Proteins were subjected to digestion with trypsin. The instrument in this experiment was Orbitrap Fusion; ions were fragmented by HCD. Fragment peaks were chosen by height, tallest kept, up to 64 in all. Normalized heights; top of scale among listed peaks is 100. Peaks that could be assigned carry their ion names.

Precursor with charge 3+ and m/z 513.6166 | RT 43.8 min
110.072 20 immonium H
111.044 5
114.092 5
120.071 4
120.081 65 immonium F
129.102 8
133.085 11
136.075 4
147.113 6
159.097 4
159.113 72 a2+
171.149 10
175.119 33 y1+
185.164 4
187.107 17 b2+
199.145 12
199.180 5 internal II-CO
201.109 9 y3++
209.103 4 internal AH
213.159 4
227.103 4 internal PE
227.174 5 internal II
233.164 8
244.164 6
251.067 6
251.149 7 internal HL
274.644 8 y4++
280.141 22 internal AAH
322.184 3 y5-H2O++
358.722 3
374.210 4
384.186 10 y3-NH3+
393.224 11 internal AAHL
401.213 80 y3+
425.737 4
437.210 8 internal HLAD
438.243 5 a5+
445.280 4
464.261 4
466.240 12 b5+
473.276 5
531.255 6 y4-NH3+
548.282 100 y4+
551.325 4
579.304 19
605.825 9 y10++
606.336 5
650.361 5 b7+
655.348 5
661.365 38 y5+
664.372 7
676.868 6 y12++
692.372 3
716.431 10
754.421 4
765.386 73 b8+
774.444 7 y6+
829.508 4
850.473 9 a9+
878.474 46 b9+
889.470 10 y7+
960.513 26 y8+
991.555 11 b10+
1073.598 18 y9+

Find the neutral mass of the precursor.
1537.828 Da [(m/z − 1.00728) × 3].

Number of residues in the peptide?
14 residues.

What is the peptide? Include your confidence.
1. SVAAHLADIIFPER [99%]

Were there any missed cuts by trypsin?
No.